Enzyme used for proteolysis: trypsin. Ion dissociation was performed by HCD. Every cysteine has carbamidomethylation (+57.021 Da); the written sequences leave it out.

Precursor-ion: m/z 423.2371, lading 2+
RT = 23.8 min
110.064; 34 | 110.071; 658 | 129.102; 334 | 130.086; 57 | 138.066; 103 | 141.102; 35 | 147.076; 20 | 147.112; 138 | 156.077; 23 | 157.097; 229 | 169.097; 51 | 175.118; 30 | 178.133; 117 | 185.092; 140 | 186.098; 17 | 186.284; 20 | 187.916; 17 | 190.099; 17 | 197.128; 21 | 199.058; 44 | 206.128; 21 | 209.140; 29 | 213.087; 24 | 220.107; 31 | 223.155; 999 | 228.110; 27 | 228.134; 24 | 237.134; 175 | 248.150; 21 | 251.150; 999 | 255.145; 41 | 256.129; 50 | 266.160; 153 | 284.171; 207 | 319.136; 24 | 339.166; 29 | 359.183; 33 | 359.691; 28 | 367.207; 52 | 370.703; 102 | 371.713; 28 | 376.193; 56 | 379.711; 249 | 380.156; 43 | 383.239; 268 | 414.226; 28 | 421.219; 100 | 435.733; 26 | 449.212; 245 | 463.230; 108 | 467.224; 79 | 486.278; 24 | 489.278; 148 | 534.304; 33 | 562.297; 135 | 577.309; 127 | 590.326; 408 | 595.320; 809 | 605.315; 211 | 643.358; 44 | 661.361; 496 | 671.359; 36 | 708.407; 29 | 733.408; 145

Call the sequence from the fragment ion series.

The precursor at m/z 423.2371 with charge 2+ has a neutral mass of 844.460 Da.

y ladder, read from the C-terminal end, beginning with water plus a proton (19.018):
y1 147.112: +128.094 = K
y2 284.171: +137.059 = H
y3 383.239: +99.068 = V
y5 595.320: +212.081 = possibly D + P
y6 708.407: +113.087 = L/I
Gap between the last y ion and the whole peptide (MH+): 137.06 = H

b ions, from the N-terminus, starting at a proton (1.007):
b2 251.150: +250.143 = possibly H + L/I
b4 463.230: +212.080 = possibly D + P
b5 562.297: +99.067 = V
Interval from the last b ion to the full peptide (MH+ less H2O): 265.16 = possibly H + K

Putting the steps together: HL[gap 212.080]VHK. This is not a full sequence. L stands for leucine or isoleucine, which have the same mass.

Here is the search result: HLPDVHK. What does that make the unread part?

212.080 Da is PD, whose residues add up to 212.080.
Calculated mass 844.456 Da; observed 844.460 Da.

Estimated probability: 90%
Peaks accounted for: 147.112 [y1], 284.171 [y2], 383.239 [y3], 595.320 [y5], 708.407 [y6], 251.150 [b2], 463.230 [b4], 562.297 [b5], 129.102 [y1-H2O], 130.086 [y1-NH3], 266.160 [y2-H2O], 577.309 [y5-H2O], 223.155 [a2], 534.304 [a5], 414.226 [p-H2O^2], 185.092 [int. PD-CO], 209.140 [int. VH-CO], 213.087 [int. PD], 237.134 [int. VH], 449.212 [int. PDVH], 110.071 [imm. H]